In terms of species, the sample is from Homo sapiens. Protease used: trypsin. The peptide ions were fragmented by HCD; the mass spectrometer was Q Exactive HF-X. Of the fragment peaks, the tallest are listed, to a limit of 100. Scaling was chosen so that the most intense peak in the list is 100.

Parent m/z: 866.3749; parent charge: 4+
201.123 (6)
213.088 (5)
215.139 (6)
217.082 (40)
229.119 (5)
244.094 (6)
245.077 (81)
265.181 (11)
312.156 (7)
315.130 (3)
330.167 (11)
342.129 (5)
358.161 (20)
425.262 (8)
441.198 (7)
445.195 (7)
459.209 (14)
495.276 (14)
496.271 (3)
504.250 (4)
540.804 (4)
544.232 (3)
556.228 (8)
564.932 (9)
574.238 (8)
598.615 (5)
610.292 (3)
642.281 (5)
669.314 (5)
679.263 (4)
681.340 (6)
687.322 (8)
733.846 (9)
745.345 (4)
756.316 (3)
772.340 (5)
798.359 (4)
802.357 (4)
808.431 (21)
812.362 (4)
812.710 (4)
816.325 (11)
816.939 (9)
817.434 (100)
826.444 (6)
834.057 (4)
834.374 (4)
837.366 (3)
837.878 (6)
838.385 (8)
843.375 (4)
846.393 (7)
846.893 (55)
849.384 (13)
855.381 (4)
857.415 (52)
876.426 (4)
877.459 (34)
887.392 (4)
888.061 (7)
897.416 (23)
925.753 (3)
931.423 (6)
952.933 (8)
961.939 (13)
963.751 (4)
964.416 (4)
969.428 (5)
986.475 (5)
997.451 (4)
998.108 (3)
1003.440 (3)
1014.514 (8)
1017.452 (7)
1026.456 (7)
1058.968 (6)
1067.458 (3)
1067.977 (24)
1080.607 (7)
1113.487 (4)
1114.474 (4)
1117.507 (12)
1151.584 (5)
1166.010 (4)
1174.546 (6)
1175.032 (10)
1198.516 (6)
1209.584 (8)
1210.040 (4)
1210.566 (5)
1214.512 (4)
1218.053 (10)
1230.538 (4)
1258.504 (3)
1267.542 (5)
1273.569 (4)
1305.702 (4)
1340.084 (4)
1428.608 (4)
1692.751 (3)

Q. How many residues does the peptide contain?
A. 30 amino acid residues.

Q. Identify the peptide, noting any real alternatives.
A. DELTDLDQSNVT(ph)EETPEGEEHHPVADTENK(+4)
Match confidence: almost certain
Could also be: none in contention

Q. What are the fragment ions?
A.
201.123: int(DL-CO)
215.139: int(LT)
217.082: a2
229.119: int(DL)
244.094: int(DQ)
245.077: b2
265.181: y2
330.167: a3
358.161: b3
441.198: b4-H2O
445.195: int(TDLD)
459.209: b4
495.276: y4
556.228: b5-H2O
564.932: y15³⁺
574.238: b5
598.615: y16³⁺
610.292: y5
669.314: b6-H2O
681.340: y6
687.322: b6
733.846: y13²⁺
798.359: y14²⁺
802.357: b7
837.878: y15-H2O²⁺
838.385: y15-NH3²⁺
846.893: y15²⁺
877.459: y8
897.416: y16²⁺
952.933: y17-H2O²⁺
961.939: y17²⁺
963.751: y25³⁺
1014.514: y9
1017.452: b9
1026.456: y18²⁺
1067.977: y19-H3PO4²⁺
1113.487: b10-H2O
1117.507: y20-H3PO4²⁺
1151.584: y10
1174.546: y21-H3PO4²⁺
1214.512: y21-H2O²⁺
1218.053: y22-H3PO4²⁺
1230.538: b11

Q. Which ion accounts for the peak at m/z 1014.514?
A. What appears at m/z 1014.514 is y9, namely the last 9 residues (HPVADTENK), charge 1+.

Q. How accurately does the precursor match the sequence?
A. With a calculated m/z of 866.3715, the error comes to +3.9 ppm.

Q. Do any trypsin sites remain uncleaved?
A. Missed cleavages: none.